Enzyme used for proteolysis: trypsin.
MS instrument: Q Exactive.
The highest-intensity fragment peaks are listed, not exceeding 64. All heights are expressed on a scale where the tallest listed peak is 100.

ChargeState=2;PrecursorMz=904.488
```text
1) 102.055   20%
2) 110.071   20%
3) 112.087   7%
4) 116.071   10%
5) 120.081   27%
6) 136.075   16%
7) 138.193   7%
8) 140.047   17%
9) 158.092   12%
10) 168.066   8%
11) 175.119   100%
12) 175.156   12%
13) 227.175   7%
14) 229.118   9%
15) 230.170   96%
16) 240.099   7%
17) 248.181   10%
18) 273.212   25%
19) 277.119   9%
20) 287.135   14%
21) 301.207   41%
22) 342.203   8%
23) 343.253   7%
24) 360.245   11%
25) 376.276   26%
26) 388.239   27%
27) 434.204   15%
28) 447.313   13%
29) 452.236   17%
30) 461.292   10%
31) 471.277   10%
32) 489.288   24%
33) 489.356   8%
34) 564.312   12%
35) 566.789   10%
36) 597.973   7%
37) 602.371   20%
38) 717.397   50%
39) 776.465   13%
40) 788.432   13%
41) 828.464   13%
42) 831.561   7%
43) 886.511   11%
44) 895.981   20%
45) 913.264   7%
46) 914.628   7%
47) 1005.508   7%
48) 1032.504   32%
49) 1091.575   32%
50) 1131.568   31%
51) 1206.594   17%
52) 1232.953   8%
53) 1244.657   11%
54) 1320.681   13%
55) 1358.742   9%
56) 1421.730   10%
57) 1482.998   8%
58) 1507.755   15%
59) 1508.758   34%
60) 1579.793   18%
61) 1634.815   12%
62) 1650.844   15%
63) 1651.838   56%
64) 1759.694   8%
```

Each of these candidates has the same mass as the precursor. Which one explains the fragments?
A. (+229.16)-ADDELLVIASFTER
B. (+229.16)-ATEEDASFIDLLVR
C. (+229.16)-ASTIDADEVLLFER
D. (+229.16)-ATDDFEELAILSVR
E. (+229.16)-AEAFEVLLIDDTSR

Option C: (+229.16)-ASTIDADEVLLFER. How many b and y ions does each candidate match? 3 for A, 3 for B, 15 for C, 3 for D and 3 for E.

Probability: 99%
Fragment matches:
y1: 175.119
y4: 564.312
y6: 776.465
y9: 1091.575
y10: 1206.594
y13: 1507.755
b1: 301.207
b2: 388.239
b3: 489.288
b4: 602.371
b5: 717.397
b6: 788.432
b8: 1032.504
b9: 1131.568
b10: 1244.657
y1-NH3: 158.092
y2-NH3: 287.135
y3-NH3: 434.204
b3-H2O: 471.277
a1: 273.212
a2: 360.245
a3: 461.292
int LL: 227.175
int ID: 229.118
int FE: 277.119
int EVL: 342.203
immonium E: 102.055
immonium R-NH3: 112.087
immonium F: 120.081
cleaved tag: 230.170